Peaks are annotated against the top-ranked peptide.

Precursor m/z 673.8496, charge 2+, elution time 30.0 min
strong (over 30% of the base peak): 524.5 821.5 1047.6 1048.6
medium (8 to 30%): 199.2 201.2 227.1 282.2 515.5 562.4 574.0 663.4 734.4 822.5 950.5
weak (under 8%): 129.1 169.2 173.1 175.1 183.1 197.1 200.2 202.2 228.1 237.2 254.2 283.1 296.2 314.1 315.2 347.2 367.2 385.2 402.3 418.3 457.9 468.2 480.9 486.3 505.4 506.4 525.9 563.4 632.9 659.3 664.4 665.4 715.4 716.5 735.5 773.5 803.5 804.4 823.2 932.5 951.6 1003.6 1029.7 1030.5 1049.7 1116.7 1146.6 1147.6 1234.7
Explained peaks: y(1) at 175.1; y(4) at 418.3; y(5) at 505.4; y(6) at 562.4; y(7) at 663.4; y(8) at 734.4; y(9) at 821.5; y(10) at 950.5; y(11) at 1047.6; y(11)^2 at 524.5; y(12)^2 at 574.0; b(2) at 201.2; y(9)-18 at 803.5; y(10)-18 at 932.5; y(11)-18 at 1029.7; y(11)-18^2 at 515.5; b(2)-18 at 183.1; b(3)-18 at 282.2; a(2) at 173.1; y(6) M+1 at 563.4; y(7) M+1 at 664.4; y(8) M+1 at 735.5; y(9) M+1 at 822.5; y(10) M+1 at 951.6; y(11) M+1 at 1048.6
Candidate: LSVPESATGSATAR
Confidence in the match: 99%
Competing matches: none
Modifications: none; Molecular formula: C55H95N17O22; Monoisotopic mass: 1345.6838 Da; Matched intensity: 81%; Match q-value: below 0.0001; Protein's organism: Toxoplasma gondii; Precursor neutral mass: 1345.685 Da; Order not fixed by the main ion series: L1-S2, A11-A13

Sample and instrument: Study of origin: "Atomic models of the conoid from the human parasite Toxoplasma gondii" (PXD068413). Organism: Toxoplasma gondii. Proteins were digested with trypsin. Spectra were acquired on Orbitrap Eclipse. Fragments were measured at unit resolution, so match them within 0.5 m/z.